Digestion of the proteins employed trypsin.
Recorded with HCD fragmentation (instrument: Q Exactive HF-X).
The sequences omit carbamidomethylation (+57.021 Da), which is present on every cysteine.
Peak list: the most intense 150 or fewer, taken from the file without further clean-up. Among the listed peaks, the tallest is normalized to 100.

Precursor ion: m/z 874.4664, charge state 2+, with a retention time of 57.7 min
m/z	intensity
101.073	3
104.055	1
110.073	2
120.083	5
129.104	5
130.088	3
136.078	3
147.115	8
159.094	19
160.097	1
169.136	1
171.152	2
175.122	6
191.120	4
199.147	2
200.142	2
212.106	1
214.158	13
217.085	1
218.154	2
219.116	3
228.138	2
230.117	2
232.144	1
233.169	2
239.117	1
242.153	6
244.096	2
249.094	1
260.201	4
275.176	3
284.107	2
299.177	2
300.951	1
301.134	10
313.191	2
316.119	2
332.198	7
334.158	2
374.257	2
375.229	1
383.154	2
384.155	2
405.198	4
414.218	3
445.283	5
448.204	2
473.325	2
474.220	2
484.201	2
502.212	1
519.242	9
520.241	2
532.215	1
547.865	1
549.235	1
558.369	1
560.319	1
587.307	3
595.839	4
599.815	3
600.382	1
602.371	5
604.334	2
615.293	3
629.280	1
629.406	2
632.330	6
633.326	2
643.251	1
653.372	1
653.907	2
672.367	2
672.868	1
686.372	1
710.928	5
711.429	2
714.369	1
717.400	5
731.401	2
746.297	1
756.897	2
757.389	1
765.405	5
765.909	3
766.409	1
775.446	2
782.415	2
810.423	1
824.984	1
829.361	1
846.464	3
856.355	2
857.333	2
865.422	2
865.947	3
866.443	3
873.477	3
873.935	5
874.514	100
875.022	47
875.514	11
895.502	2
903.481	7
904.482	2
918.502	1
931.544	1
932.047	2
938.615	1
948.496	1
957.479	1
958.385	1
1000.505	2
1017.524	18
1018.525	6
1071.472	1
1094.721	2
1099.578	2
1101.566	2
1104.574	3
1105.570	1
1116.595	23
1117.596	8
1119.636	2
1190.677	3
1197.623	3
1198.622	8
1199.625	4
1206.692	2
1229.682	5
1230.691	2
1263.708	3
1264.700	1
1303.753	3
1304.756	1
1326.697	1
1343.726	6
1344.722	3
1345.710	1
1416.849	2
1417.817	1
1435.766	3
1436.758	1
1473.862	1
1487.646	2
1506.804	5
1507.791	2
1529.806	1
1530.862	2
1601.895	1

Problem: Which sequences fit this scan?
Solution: {"AFWNIVNWDEVAKR": 0.99}

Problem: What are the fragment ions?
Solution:
1116.595 y9
159.094 immonium W
1017.524 y8
301.134 int WN
519.242 b4
1117.596 y9 iso1
903.481 y7
1343.726 y11
632.330 b5
1018.525 y8 iso1
175.122 y1
1229.682 y10
765.405 y12++
120.083 immonium F
717.400 y6
602.371 y5
191.120 a2
405.198 b3
765.909 y12++ iso1
414.218 int WNI
219.116 b2
865.947 prec-NH3++
866.443 prec-NH3++ iso1
1344.722 y11 iso1
374.257 y3
604.334 a5
228.138 int NI
672.367 y11++
200.142 int AK
1000.505 y8-NH3
756.897 y12-NH3++
1099.578 y9-NH3
1230.691 y10 iso1
904.482 y7 iso1
520.241 b4 iso1
473.325 y4
448.204 int FWN
731.401 b6
334.158 int FW
160.097 immonium W iso1
766.409 y12++ iso2
502.212 b4-NH3
672.868 y11++ iso1
714.369 b6-NH3
1326.697 y11-NH3
1529.806 y12
Probable second peptide in the scan: DTMTGHWEIMGLDIK/2 at m/z 873.93, with y1 147.115, b2 217.085, y2 260.201, y3 375.229, b8 958.385, b9 1071.472, b13 1487.646